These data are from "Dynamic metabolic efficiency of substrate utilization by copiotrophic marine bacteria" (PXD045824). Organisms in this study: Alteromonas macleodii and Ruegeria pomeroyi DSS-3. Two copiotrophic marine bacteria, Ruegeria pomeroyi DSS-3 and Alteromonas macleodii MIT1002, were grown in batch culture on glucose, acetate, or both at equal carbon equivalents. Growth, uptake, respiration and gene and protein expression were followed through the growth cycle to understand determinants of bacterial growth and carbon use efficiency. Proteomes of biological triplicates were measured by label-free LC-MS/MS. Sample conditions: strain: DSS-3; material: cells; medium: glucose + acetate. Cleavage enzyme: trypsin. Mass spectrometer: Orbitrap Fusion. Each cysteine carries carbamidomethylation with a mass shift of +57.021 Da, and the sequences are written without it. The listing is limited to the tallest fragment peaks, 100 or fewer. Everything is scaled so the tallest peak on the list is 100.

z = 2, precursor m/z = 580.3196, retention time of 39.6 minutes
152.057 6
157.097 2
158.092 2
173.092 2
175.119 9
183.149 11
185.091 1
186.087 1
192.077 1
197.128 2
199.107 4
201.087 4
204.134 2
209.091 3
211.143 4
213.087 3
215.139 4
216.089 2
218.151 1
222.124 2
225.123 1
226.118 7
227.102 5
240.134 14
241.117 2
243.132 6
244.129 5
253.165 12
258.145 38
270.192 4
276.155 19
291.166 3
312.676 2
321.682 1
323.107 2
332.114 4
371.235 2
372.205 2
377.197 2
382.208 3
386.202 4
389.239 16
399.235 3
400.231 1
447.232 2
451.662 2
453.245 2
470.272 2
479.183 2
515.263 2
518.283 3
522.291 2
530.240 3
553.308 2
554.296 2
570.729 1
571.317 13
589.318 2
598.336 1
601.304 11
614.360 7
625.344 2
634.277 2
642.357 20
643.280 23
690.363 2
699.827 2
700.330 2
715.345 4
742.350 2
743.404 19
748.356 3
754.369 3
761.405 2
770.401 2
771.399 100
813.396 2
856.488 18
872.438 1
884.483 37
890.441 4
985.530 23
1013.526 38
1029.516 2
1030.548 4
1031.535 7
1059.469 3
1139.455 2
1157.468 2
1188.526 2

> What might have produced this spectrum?
LREATAELEK
Chance of being right: 0.99

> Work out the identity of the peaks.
{"internal AT": 173.092, "internal EA": 201.087, "internal EL-CO": 215.139, "internal EL-H2O": 225.123, "internal ATA-H2O": 226.118, "internal EL": 243.132, "internal ATA": 244.129, "b(2)-NH3": 253.165, "y(2)-H2O": 258.145, "b(2)": 270.192, "y(2)": 276.155, "b(6)-H2O++": 312.676, "b(6)++": 321.682, "b(7)-H2O++": 377.197, "b(3)-NH3": 382.208, "b(7)++": 386.202, "y(3)": 389.239, "b(3)": 399.235, "b(4)-NH3": 453.245, "b(4)": 470.272, "y(9)-NH3++": 515.263, "y(4)": 518.283, "b(5)-H2O": 553.308, "b(5)-NH3": 554.296, "b(5)": 571.317, "y(5)": 589.318, "a(6)": 614.360, "b(6)": 642.357, "y(6)": 690.363, "a(7)": 743.404, "b(7)-NH3": 754.369, "y(7)": 761.405, "b(7)": 771.399, "a(8)": 856.488, "y(8)-H2O": 872.438, "b(8)": 884.483, "y(8)": 890.441, "a(9)": 985.530, "b(9)": 1013.526, "y(9)-NH3": 1029.516}

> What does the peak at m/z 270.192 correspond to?
For m/z 270.192, the assignment is b(2): the first 2 residues (LR), charge 1+.